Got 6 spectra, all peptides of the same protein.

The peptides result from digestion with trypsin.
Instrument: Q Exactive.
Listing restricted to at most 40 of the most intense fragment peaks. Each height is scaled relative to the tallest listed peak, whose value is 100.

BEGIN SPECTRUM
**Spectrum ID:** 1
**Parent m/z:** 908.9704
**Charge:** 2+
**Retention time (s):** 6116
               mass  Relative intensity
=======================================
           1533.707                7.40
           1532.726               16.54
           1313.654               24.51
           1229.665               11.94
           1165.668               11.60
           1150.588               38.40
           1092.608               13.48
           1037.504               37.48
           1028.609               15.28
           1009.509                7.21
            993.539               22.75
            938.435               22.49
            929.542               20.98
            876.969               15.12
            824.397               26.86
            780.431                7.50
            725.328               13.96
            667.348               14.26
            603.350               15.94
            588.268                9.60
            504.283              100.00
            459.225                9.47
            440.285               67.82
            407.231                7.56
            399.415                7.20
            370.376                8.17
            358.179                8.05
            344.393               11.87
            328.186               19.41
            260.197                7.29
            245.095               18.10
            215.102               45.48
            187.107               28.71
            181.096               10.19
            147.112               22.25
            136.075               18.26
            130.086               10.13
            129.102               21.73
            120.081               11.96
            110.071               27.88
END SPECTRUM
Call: DVLMEHVNVLYPM[Oxidation]LK (prob. 0.99)
Fragment annotation:
imm(H): 110.071
y1-H2O: 129.102
y1-NH3: 130.086
imm(Y): 136.075
y1: 147.112
a2: 187.107
b2: 215.102
int PM[Oxidation]: 245.095
y2: 260.197
b3: 328.186
int PM[Oxidation]L: 358.179
y3: 407.231
y4-CH4SO: 440.285
b4: 459.225
y4: 504.283
b5: 588.268
y5-CH4SO: 603.350
y5: 667.348
b6: 725.328
y6: 780.431
b7: 824.397
p-CH4SO^2: 876.969
y8-CH4SO: 929.542
b8: 938.435
y8: 993.539
a9: 1009.509
y9-CH4SO: 1028.609
b9: 1037.504
y9: 1092.608
b10: 1150.588
y10-CH4SO: 1165.668
y10: 1229.665
b11: 1313.654

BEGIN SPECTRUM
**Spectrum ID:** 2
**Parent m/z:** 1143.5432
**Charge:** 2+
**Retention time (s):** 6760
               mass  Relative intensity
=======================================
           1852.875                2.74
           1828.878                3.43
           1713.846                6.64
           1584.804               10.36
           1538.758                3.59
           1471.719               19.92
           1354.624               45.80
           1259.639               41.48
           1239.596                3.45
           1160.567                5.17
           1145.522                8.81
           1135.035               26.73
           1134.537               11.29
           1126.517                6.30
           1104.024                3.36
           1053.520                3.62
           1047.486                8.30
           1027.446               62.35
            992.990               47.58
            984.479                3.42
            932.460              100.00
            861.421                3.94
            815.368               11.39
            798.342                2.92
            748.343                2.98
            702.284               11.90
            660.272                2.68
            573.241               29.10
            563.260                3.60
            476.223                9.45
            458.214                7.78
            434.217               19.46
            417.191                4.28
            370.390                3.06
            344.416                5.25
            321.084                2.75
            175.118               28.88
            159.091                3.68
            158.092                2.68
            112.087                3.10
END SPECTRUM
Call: WDRDELPDVIDALANEMQR (prob. 0.99)
Fragment annotation:
imm(R-NH3): 112.087
y1-NH3: 158.092
imm(W): 159.091
y1: 175.118
y3-NH3: 417.191
y3: 434.217
b3: 458.214
y4: 563.260
b4: 573.241
y5-NH3: 660.272
b5: 702.284
y6: 748.343
b6-NH3: 798.342
b6: 815.368
y7: 861.421
y8: 932.460
y17-NH3^2: 984.479
y17^2: 992.990
b8: 1027.446
y9: 1047.486
b9: 1126.517
p-H2O^2: 1134.537
p-NH3^2: 1135.035
y10: 1160.567
b10: 1239.596
y11: 1259.639
b11: 1354.624
y13: 1471.719
b13: 1538.758
y14: 1584.804
y15: 1713.846
y16: 1828.878
b16: 1852.875

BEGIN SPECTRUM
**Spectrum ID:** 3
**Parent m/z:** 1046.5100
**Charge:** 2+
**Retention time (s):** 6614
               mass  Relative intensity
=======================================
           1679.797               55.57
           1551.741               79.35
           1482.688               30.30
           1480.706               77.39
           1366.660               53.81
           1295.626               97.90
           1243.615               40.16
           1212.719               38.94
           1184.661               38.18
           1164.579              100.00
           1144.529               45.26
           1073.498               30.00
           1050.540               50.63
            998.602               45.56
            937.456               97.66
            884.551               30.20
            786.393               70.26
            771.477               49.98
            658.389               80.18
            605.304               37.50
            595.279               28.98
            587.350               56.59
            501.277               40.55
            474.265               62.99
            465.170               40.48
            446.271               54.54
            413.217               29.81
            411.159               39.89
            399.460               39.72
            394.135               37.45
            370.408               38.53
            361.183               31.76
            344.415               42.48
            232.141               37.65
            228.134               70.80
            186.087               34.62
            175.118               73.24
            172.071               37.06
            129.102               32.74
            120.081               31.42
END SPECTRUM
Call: INNAGAANAMNLCCTALLASR (prob. 0.99)
Fragment annotation:
y1: 175.118
int NA: 186.087
b2: 228.134
b4: 413.217
y4: 446.271
b7-NH3: 595.279
y9: 937.456
y10: 1050.540
y11: 1164.579
y12: 1295.626
y13: 1366.660
y14: 1480.706
y15: 1551.741
y17: 1679.797

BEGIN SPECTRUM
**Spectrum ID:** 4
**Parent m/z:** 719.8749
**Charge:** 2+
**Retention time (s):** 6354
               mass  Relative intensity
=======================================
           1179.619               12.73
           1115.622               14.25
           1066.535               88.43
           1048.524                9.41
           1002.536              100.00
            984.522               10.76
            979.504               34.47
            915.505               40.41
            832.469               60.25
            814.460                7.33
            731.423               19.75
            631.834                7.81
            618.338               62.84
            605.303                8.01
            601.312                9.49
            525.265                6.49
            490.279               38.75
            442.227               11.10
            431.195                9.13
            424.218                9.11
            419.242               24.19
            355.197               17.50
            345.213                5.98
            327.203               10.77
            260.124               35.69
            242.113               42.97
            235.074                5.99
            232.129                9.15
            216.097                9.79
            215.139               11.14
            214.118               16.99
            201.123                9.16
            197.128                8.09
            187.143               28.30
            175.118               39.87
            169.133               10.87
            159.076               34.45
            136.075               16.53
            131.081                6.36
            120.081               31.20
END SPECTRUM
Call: TGTLSM[Oxidation]TIQAMLR (prob. 0.99)
Fragment annotation:
a2: 131.081
b2: 159.076
y1: 175.118
int TL-CO: 187.143
int TL-H2O: 197.128
int LS: 201.123
int TL: 215.139
a3: 232.129
int SM[Oxidation]: 235.074
b3-H2O: 242.113
b3: 260.124
b4-H2O: 355.197
y3: 419.242
b5-H2O: 442.227
y4: 490.279
y5-NH3: 601.312
y5: 618.338
y11-H2O^2: 631.834
y6: 731.423
y7-H2O: 814.460
y7: 832.469
y8-CH4SO: 915.505
y8: 979.504
y9-CH4SO: 1002.536
y9-H2O: 1048.524
y9: 1066.535
y10-CH4SO: 1115.622
y10: 1179.619

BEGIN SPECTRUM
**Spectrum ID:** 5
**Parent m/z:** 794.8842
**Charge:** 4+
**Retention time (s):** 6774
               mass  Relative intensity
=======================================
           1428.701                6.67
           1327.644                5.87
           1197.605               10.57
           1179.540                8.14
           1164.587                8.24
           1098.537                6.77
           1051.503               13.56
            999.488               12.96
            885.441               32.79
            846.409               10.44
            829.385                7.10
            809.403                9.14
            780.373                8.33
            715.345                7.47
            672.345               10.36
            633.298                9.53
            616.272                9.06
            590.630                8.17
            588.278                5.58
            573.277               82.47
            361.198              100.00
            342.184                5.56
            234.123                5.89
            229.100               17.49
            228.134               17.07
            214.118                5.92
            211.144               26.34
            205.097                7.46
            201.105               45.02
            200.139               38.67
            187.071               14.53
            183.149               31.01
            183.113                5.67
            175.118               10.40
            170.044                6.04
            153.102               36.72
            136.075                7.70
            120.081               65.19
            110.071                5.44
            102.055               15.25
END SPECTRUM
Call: NLGQGYVNFGEPMPLMTYLNQHVPDWR (prob. 0.99)
Fragment annotation:
imm(E): 102.055
imm(H): 110.071
imm(F): 120.081
imm(Y): 136.075
y1: 175.118
int PL-CO: 183.149
int GE: 187.071
a2: 200.139
int PM-CO: 201.105
int FG: 205.097
int PL: 211.144
int VN: 214.118
b2: 228.134
int PM: 229.100
int MPL: 342.184
y2: 361.198
y4: 573.277
y14^3: 590.630
b6-NH3: 616.272
b6: 633.298
y5: 672.345
b7-NH3: 715.345
y12^2: 780.373
y6: 809.403
b8-NH3: 829.385
b8: 846.409
y14^2: 885.441
y16^2: 999.488
y8: 1051.503
y9: 1164.587
b11: 1179.540
y10: 1327.644
y11: 1428.701

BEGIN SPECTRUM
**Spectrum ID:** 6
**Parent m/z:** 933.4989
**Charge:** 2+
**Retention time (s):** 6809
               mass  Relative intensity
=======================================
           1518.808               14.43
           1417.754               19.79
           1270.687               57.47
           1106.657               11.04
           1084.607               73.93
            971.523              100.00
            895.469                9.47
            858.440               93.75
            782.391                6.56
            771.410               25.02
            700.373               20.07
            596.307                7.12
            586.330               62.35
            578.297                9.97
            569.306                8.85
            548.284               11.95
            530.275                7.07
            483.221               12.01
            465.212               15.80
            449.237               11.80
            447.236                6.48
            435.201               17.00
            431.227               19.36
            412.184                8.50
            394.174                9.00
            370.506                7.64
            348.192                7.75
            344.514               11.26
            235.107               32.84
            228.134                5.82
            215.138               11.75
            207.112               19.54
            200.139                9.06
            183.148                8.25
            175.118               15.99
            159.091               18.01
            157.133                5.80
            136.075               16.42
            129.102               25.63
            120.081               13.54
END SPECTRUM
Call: YAITFWLLSANPSINR (prob. 0.99)
Fragment annotation:
imm(F): 120.081
imm(Y): 136.075
imm(W): 159.091
y1: 175.118
int IN-CO: 200.139
a2: 207.112
int IT: 215.138
int IN: 228.134
b2: 235.107
b3: 348.192
b4-H2O: 431.227
int TFW: 435.201
int FWL: 447.236
b4: 449.237
int ITFW: 548.284
y5-NH3: 569.306
b5-H2O: 578.297
y5: 586.330
b5: 596.307
y6: 700.373
y7: 771.410
b6: 782.391
y8: 858.440
b7: 895.469
y9: 971.523
y10: 1084.607
y11: 1270.687
y12: 1417.754
y13: 1518.808

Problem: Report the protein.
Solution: Glycerol-3-phosphate acyltransferase (plsB, P58130, Escherichia coli).

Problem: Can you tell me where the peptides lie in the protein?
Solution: TGTLSMTIQAMLR (399-411), NLGQGYVNFGEPMPLMTYLNQHVPDWR (461-487), INNAGAANAMNLCCTALLASR (516-536), DVLMEHVNVLYPMLK (636-650), WDRDELPDVIDALANEMQR (657-675), YAITFWLLSANPSINR (710-725).

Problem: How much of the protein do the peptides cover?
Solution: 111 of 807 residues, which is 14%.